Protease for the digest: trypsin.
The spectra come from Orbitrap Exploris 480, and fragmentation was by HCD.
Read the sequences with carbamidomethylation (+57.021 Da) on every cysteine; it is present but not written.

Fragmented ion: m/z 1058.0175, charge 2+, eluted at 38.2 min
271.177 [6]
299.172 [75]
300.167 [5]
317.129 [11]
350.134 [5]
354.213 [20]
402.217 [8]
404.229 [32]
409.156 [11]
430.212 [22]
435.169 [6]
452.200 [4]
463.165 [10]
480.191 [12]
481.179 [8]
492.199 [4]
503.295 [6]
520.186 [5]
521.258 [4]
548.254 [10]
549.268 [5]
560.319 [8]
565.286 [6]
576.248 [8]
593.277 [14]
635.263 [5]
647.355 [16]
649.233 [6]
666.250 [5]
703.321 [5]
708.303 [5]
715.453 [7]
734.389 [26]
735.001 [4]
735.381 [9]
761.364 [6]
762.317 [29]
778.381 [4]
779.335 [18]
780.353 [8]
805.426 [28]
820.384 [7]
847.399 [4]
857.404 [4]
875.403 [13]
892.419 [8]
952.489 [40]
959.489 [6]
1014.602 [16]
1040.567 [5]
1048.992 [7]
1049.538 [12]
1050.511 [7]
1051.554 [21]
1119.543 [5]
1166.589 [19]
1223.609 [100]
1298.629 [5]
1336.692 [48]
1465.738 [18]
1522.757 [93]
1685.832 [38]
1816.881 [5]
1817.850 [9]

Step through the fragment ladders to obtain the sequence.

With m/z 1058.0175 and charge 2+, the precursor has a neutral mass of 2114.020 Da.

Series: y; read from: C-terminus; start: water plus a proton (19.018):
y ion 404.229: +385.211 = residues not identified by this step
y ion 503.295: +99.066 = V
y ion 560.319: +57.024 = G
y ion 647.355: +87.036 = S
y ion 734.389: +87.034 = S
y ion 805.426: +71.037 = A
y ion 952.489: +147.063 = F
y ion 1051.554: +99.065 = V
y ion 1166.589: +115.035 = D
y ion 1223.609: +57.020 = G
y ion 1336.692: +113.083 = L/I
y ion 1465.738: +129.046 = E
y ion 1522.757: +57.019 = G
y ion 1685.832: +163.075 = Y
y ion 1816.881: +131.049 = M
Intact peptide (MH+) less the final y ion: 298.15 = residues not identified by this step

b series read N-terminus first; origin at a proton (1.007):
b ion 299.172: +298.165 = residues not identified by this step
b ion 430.212: +131.040 = M
b ion 593.277: +163.065 = Y
b ion 779.335: +186.058 = maybe A + D, or E + G; order not shown
b ion 892.419: +113.084 = L/I

Together the steps give (298.165 Da)MYGELGDVFASSGV(385.211 Da), with each open stretch written as its mass. Any L could be I.

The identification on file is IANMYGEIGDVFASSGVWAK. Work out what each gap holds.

298.165 = IAN (calculated 298.164)
385.211 = WAK (calculated 385.211)
Its calculated mass is 2114.014 Da, and the precursor gives 2114.020.

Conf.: confident, 99%
Peak annotations:
271.177 → a3
299.172 → b3
317.129 → internal ANM
350.134 → internal YGE
402.217 → a4
404.229 → y3
409.156 → internal NMY
430.212 → b4
480.191 → internal ANMY
481.179 → internal MYGE
503.295 → y4
560.319 → y5
565.286 → a5
576.248 → b5-NH3
593.277 → b5
647.355 → y6
734.389 → y7
762.317 → b7-NH3
779.335 → b7
805.426 → y8
875.403 → b8-NH3
892.419 → b8
952.489 → y9
1048.992 → prec-H2O^2
1051.554 → y10
1166.589 → y11
1223.609 → y12
1336.692 → y13
1465.738 → y14
1522.757 → y15
1685.832 → y16
1816.881 → y17